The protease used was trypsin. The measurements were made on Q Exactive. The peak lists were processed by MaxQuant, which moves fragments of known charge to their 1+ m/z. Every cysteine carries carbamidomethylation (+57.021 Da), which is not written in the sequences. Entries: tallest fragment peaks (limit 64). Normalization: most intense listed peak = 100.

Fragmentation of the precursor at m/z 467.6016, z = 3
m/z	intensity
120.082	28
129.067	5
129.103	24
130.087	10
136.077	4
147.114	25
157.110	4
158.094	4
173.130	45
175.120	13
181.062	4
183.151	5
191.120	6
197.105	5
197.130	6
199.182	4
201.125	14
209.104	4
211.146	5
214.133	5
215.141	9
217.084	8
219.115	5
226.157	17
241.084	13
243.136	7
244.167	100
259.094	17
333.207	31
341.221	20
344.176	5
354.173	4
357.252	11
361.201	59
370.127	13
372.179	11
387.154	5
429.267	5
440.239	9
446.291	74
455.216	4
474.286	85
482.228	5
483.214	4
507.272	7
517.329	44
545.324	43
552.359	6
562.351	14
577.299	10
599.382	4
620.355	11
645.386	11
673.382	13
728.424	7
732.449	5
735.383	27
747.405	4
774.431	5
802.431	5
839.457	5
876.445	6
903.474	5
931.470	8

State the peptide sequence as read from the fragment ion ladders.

In neutral form, the 3+ precursor at m/z 467.6016 has a mass of 1399.783 Da.

y series, read from the C-terminus, starting from water plus a proton (19.018):
y1 147.114: +128.096 = K
y2 244.167: +97.053 = P
y3 357.252: +113.085 = L/I
y5 599.382: +242.130 = a mass that would fit E + L/I, or K + N
y6 728.424: +129.042 = E
Interval from the last y ion to the full peptide (MH+): 672.37 = an unread stretch

Start at 1.007 (a proton) and follow the b series from the N-terminus:
b2 214.133: +213.126 = a mass that would fit G + R, or N + V
b3 361.201: +147.068 = F
b4 474.286: +113.085 = L/I
b5 545.324: +71.038 = A
b6 673.382: +128.058 = Q
b7 802.431: +129.049 = E
b8 931.470: +129.039 = E

The complement of y 357.252 lies 113.08 from b 931.470: L/I

The steps fix (213.126 Da)FLAQEELLPK, where a mass stands for residues that they leave open. Any L could be I.

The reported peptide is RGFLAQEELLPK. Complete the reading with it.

- RG: calculated 213.123, observed 213.126
The peptide's calculated mass is 1399.782 Da.

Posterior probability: 99%
Peak labels: 147.114 y1, 244.167 y2, 357.252 y3, 599.382 y5, 728.424 y6, 214.133 b2, 361.201 b3, 474.286 b4, 545.324 b5, 673.382 b6, 802.431 b7, 931.470 b8, 129.103 y1-18, 130.087 y1-17, 226.157 y2-18, 839.457 y7-17, 197.105 b2-17, 344.176 b3-17, 333.207 a3, 446.291 a4, 517.329 a5, 645.386 a6, 774.431 a7, 903.474 a8, 183.151 int LP-28, 211.146 int LP, 215.141 int EL-28, 241.084 int EE-18, 243.136 int EL, 259.094 int EE, 372.179 int EEL, 387.154 int QEE, 120.082 imm. F